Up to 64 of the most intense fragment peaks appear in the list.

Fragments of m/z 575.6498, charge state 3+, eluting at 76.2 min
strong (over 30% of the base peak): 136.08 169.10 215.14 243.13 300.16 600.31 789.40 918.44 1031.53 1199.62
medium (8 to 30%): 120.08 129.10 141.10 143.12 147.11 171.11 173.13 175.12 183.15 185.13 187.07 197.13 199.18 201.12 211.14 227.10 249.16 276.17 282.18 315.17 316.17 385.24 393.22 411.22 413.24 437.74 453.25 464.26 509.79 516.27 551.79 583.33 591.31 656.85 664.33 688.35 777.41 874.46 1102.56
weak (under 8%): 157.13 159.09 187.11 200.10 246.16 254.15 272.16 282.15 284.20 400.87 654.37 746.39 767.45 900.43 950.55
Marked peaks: 175.12 -> y1 +R, 246.16 -> y2 +A, 393.22 -> y3 +F, 464.26 -> y4 +A, 688.35 -> y6 +SH, 789.40 -> y7 +T, 918.44 -> y8 +E, 1031.53 -> y9 +L, 516.27 -> y9^2+, 1102.56 -> y10 +A, 551.79 -> y10^2+, 1199.62 -> y11 +P, 600.31 -> y11^2+, 656.85 -> y12^2+ +L, 243.13 -> b2 +LE, 300.16 -> b3 +G, 413.24 -> b4 +I, 900.43 -> y8-H2O, 591.31 -> y11-H2O^2+, 282.15 -> b3-H2O, 215.14 -> a2, 272.16 -> a3, 385.24 -> a4, 141.10 -> internal PA-CO, 143.12 -> internal GI-CO, 157.13 -> internal AL-CO, 169.10 -> internal PA, 171.11 -> internal GI, 183.15 -> internal LP-CO, 185.13 -> internal AL, 187.07 -> internal EG, 211.14 -> internal LP, 282.18 -> internal LPA, 284.20 -> internal GIL, 411.22 -> internal PALE, 120.08 -> immonium F
Shortlist:
1) LEGILPALETSHAFAR	99%
PTMs: none | Theoretical neutral mass: 1723.9257 Da | Matched intensity: 78% | Bond coverage: 13 of 15 | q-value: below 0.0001
Probable co-eluting peptide: YLPLGAMVMR, 2+, precursor 575.81. Ions: 664.33 -> y6, 746.39 -> b7, 777.41 -> y7, 874.46 -> y8

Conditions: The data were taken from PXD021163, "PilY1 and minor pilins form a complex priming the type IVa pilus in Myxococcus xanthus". The sample was obtained from Myxococcus xanthus DK 1622. Recorded for this sample: strain: DK1622 derivative. Digest: trypsin. Spectra were acquired on Q Exactive.